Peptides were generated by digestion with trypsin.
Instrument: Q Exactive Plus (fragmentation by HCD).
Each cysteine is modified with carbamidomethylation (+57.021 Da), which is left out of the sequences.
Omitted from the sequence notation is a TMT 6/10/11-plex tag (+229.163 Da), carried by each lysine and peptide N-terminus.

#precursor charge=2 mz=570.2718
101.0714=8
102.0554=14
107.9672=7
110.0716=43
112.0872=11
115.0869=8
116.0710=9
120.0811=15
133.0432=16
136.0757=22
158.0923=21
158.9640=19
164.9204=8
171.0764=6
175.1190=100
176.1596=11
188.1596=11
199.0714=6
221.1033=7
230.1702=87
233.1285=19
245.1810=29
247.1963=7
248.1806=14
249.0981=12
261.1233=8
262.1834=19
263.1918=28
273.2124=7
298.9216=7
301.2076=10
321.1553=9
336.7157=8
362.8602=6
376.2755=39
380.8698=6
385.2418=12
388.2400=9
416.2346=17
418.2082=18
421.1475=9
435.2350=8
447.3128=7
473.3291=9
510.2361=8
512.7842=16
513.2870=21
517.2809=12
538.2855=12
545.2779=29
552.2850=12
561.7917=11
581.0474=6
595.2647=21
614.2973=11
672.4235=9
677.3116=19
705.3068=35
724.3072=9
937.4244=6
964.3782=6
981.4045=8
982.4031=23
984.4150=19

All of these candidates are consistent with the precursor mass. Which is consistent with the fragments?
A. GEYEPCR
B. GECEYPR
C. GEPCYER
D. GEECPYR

D: GEECPYR. Looking at matched b and y ions, we get 3 for A, 5 for B, 4 for C and 7 for D.

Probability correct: 0.95
Annotation: imm(E) 102.0554, imm(R-NH3) 112.0872, imm(C(cam)) 133.0432, imm(Y) 136.0757, y1-NH3 158.0923, y1 175.1190, whole tag 230.1702, y2-NH3 321.1553, a2 388.2400, b2 416.2346, y3-NH3 418.2082, y3 435.2350, a3 517.2809, b3 545.2779, y4 595.2647, a4 677.3116, b4 705.3068, y5 724.3072